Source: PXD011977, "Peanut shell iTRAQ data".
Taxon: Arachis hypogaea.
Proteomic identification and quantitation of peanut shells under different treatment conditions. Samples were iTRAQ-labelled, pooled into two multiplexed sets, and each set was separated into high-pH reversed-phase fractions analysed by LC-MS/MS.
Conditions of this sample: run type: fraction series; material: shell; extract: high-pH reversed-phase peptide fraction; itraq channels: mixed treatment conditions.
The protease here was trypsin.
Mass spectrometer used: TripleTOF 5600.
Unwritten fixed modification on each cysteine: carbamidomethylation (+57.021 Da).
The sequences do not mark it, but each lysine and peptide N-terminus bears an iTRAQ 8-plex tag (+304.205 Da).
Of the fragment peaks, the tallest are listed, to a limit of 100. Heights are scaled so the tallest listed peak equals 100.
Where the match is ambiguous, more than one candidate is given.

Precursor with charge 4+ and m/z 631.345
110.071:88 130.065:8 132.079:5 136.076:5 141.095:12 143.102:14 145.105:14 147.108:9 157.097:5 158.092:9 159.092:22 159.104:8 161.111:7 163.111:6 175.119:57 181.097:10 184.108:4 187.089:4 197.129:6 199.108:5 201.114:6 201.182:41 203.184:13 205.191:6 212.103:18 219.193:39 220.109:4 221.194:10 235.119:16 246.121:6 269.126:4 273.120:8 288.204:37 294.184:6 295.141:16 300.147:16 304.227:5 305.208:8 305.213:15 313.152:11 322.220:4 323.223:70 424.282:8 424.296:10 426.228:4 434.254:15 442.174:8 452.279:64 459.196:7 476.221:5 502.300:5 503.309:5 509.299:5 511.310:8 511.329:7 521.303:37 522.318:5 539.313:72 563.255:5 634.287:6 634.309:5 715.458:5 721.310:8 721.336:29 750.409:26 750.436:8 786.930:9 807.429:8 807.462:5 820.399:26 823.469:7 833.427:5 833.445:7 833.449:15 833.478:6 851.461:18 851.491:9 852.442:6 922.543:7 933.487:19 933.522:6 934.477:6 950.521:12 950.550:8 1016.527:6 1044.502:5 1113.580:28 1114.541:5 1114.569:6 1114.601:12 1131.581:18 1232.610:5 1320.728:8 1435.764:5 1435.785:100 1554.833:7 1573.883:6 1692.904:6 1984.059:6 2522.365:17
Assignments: 175.12 = y1, 288.20 = y2, 750.44 = y6, 509.30 = y9 2+, 807.46 = y15 2+, 1984.06 = y18, 452.28 = b1, 539.31 = b2, 158.09 = y1-NH3, 521.30 = b2-H2O, 424.28 = a1, 511.31 = a2, 2522.37 = parent, 110.07 = immonium H, 159.09 = immonium W, 305.21 = tag ion
Call: FSPSWFAAVHAAVPFIAMLR
Chance of being right: 0.90
Elemental formula: C115[13C]7H180N29[15N]O26S
Backbone bonds with an ion: 7 of 19
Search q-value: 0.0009